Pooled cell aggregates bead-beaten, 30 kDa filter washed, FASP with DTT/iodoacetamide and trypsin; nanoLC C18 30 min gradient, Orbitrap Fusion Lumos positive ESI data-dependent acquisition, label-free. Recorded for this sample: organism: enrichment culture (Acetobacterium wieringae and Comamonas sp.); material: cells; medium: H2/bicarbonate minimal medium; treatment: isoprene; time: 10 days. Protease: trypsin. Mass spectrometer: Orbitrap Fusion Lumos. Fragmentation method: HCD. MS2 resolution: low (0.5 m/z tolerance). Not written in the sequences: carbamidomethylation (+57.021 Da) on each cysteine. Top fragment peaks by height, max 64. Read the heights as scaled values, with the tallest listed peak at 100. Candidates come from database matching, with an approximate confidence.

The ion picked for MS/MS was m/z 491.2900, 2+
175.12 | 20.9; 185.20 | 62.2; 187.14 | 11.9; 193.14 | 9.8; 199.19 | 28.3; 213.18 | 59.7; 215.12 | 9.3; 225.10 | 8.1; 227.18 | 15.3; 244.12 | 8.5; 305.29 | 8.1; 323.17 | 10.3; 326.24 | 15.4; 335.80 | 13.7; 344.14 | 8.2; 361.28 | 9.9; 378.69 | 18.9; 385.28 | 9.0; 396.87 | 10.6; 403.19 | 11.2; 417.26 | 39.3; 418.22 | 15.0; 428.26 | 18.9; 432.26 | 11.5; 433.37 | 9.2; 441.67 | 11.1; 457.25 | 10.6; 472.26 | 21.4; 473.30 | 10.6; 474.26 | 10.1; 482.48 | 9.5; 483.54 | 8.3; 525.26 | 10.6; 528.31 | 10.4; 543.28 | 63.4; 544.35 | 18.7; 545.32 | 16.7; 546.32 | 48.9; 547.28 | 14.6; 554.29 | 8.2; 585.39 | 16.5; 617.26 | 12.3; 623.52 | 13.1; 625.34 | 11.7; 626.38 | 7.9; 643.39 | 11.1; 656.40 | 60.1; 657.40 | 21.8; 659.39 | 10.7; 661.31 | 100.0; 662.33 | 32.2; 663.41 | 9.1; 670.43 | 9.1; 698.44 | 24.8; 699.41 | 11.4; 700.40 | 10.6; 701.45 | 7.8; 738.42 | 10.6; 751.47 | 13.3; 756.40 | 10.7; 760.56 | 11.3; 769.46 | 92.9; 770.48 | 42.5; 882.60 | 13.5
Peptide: VLLLN[+0.9840]GSHK
Probability correct: 0.99
Modified residues: deamidation on N5
Elemental formula: C44H76N12O13
Theoretical neutral mass: 980.5655 Da
Share of listed intensity explained: 43%
Cleavages seen: 6 of 8
Precursor neutral mass: 980.565 Da
Residues whose order the peaks leave open: G6-S7, H8-K9
Assigned peaks: y4+ 428.26, y5+ 543.28, y6+ 656.40, y7+ 769.46, y7++ 385.28, y8+ 882.60, b2+ 213.18, b3+ 326.24, b5+ 554.29, b7+ 698.44, y5-H2O+ 525.26, y7-H2O+ 751.47, a2+ 185.20, precursor-H2O++ 482.48, y5+ isotope 544.35, y6+ isotope 657.40, b7+ isotope 699.41, y7+ isotope 770.48